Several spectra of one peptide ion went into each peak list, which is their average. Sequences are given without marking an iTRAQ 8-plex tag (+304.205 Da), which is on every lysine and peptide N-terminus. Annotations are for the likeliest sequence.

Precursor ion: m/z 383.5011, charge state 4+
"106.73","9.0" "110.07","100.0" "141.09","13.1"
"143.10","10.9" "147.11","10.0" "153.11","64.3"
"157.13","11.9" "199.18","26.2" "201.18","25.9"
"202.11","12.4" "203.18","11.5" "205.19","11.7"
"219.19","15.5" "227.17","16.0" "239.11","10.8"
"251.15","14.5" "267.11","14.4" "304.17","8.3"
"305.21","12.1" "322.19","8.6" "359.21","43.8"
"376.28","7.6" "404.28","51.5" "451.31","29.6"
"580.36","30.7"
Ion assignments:
451.31 y1 +K
580.36 y2 +E
359.21 y3++ +H
404.28 b1 +V
376.28 a1
199.18 internal-LI-CO
227.17 internal-LI
239.11 internal-HE-CO
251.15 internal-LH
267.11 internal-HE
322.19 internal-ALH
110.07 H immonium
305.21 whole tag
Assignment: VLIALHEK
Conf.: confident, 99%
Other possibilities: none
Chemical formula: C57[13C]14H123N17[15N]2O17 | Theoretical neutral mass: 1529.9755 Da | Intensity explained: 64% | Order not shown by the fragments: L2-L5

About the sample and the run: Sample origin: Arabidopsis thaliana. Ions fragmented via HCD.